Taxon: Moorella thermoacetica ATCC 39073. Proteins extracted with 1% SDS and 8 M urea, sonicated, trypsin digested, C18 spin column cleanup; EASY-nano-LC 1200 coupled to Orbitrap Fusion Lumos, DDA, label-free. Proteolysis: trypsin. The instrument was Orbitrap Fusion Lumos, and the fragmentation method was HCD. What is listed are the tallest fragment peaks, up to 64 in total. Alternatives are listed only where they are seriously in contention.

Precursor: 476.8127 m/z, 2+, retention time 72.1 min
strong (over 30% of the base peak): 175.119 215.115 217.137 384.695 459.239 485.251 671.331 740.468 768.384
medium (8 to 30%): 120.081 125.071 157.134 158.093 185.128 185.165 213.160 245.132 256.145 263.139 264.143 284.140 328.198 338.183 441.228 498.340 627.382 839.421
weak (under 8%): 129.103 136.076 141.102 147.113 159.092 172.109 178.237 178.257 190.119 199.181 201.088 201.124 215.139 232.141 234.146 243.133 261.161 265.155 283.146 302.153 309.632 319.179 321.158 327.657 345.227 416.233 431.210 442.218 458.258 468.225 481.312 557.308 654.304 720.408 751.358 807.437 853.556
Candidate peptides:
1. VLLEPLLR, 0.65
2. VLIEPLLR, 0.35
Interpreted peaks (first sequence): 175.119 y1 | 498.340 y4 | 627.382 y5 | 740.468 y6 | 853.556 y7 | 213.160 b2 | 158.093 y1-NH3 | 481.312 y4-NH3 | 185.165 a2
Probably co-isolated: IAPWFYR/2 at m/z 476.76, with 185.128 b2 | 338.183 y2 | 485.251 y3 | 671.331 y4 | 768.384 y5 | 839.421 y6